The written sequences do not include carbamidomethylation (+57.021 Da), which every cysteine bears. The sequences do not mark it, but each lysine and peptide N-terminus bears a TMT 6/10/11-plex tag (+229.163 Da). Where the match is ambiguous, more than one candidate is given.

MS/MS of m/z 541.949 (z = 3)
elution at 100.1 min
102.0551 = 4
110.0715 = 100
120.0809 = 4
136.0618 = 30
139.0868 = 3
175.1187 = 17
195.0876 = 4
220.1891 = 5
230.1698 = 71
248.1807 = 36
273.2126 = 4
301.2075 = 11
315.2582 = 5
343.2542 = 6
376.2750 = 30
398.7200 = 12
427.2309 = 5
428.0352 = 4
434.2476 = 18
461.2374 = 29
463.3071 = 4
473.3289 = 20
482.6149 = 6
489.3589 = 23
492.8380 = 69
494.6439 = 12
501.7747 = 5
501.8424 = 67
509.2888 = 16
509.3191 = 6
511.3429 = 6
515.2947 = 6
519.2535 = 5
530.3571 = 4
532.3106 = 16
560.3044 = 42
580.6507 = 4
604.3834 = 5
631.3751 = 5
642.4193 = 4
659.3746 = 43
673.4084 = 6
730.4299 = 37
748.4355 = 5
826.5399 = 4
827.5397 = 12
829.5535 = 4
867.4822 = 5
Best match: ACVVHGS(ph)DLK (confidence 99%)
Modified residues: phosphorylation on S7
Formula: C61[13C]8H117N16[15N]2O22PS
Matched intensity: 58%
Bonds covered: 9 of 9
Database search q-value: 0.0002
Observed mass: 1622.825 Da
What each peak is: imm(H) 110.07, internal HG 195.09, intact tag 230.17, a1 273.21, b1 301.21, y1 376.28, b5++ 398.72, b6++ 427.23, y6-H3PO4++ 434.25, b2 461.24, y2 489.36, precursor-H3PO4+++ 509.29, b8-H3PO4++ 519.25, a3 532.31, b3 560.30, y3 604.38, a4 631.38, b4 659.37, y4-H3PO4 673.41, y5-H3PO4 730.43, y6-H3PO4 867.48

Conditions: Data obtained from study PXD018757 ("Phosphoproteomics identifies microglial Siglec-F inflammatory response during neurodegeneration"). Species of origin: Mus musculus. The sample: method: TMT labelled, phosphopeptide enrichment, LC-MS/MS. The digesting enzyme was trypsin. For these spectra the fragmentation method was HCD.